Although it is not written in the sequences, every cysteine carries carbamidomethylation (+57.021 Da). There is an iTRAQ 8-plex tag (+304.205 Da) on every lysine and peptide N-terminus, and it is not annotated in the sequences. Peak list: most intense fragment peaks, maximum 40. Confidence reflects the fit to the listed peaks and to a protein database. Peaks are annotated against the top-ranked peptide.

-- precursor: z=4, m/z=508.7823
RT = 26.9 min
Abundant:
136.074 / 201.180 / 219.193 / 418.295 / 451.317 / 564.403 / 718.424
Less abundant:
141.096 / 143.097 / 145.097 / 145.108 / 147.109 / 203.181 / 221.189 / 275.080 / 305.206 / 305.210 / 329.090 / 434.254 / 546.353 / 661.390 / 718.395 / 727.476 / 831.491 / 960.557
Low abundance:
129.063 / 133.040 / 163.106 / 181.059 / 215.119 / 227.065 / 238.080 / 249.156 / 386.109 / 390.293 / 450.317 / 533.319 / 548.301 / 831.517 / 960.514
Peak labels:
- y1 +K, 451.32
- y2 +L, 564.40
- y3 +Y, 727.48
- b1 +L, 418.30
- b2 +Q, 546.35
- b3 +N[Deamidated], 661.39
- b4 +G, 718.40
- b5 +L, 831.49
- b6 +E, 960.51
- int. CGG, 275.08
- Y immonium, 136.07
- intact tag, 305.21
Peptide: LQN[Deamidated]GLECGGAYLK (fair, 80%); none of these (speculative, 20%)
Measured neutral mass: 2031.100 Da

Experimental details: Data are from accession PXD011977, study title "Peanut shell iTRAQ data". This one is from Arachis hypogaea. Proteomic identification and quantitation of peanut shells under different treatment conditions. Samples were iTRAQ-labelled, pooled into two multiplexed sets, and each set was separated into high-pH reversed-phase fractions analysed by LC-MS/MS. The sample was digested using trypsin. Measurements were performed with TripleTOF 5600 as the instrument.